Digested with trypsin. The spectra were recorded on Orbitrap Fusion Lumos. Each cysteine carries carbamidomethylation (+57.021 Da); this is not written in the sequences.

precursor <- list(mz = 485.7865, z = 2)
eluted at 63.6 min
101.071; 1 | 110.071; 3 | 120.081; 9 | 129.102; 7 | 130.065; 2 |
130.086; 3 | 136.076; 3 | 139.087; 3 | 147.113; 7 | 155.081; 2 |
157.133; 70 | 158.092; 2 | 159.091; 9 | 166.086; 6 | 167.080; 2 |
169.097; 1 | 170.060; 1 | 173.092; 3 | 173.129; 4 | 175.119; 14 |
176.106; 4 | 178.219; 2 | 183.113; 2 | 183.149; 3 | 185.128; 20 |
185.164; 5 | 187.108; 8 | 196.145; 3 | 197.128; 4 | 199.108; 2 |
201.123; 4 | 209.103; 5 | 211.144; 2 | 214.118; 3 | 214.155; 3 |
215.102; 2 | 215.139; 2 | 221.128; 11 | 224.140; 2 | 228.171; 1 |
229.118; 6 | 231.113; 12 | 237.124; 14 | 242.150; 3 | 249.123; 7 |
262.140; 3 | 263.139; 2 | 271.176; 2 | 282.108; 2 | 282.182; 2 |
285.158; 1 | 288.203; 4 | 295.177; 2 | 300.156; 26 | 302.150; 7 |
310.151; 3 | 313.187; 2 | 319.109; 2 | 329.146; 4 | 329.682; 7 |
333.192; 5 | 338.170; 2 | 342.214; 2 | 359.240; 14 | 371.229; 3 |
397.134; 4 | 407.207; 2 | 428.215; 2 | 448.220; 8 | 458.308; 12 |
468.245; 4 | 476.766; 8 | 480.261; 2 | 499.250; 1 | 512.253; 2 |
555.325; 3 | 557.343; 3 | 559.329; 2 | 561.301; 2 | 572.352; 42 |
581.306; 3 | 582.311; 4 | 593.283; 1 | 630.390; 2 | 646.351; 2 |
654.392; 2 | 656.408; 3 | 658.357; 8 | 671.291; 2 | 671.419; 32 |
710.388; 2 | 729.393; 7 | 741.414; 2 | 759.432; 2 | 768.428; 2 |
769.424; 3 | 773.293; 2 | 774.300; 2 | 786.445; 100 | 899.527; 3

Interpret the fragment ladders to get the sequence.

Neutral precursor mass: 969.558 Da, from m/z 485.7865 at charge 2+.

Series: y; read from: C-terminus; start: water plus a proton (19.018):
y1 175.119: +156.101 = R
y2 288.203: +113.084 = L/I
y3 359.240: +71.037 = A
y4 458.308: +99.068 = V
y5 572.352: +114.044 = N
y6 671.419: +99.067 = V
y7 786.445: +115.026 = D
y8 899.527: +113.082 = L/I
The last y ion falls 71.04 short of MH+, which corresponds to A

b series, N-terminal residue first, counted from a proton (1.007):
b2 185.128: +184.121 = a gap, perhaps A + L/I
b3 300.156: +115.028 = D

Assigned peptide ALDVNVALR, theoretical mass 969.561 Da. The mass differences alone cannot distinguish L from I.

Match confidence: 99%
Annotated peaks: 157.133 (a2), 158.092 (y1-NH3), 175.119 (y1), 185.128 (b2), 187.108 (int(DV-CO)), 201.123 (int(LD-CO)), 214.118 (int(VN)), 215.102 (int(DV)), 229.118 (int(LD)), 271.176 (y2-NH3), 285.158 (int(NVA)), 288.203 (y2), 300.156 (b3), 313.187 (int(VNV)), 329.146 (int(DVN)), 342.214 (y3-NH3), 359.240 (y3), 428.215 (int(DVNV)), 458.308 (y4), 555.325 (y5-NH3), 572.352 (y5), 654.392 (y6-NH3), 671.419 (y6), 768.428 (y7-H2O), 769.424 (y7-NH3), 786.445 (y7), 899.527 (y8)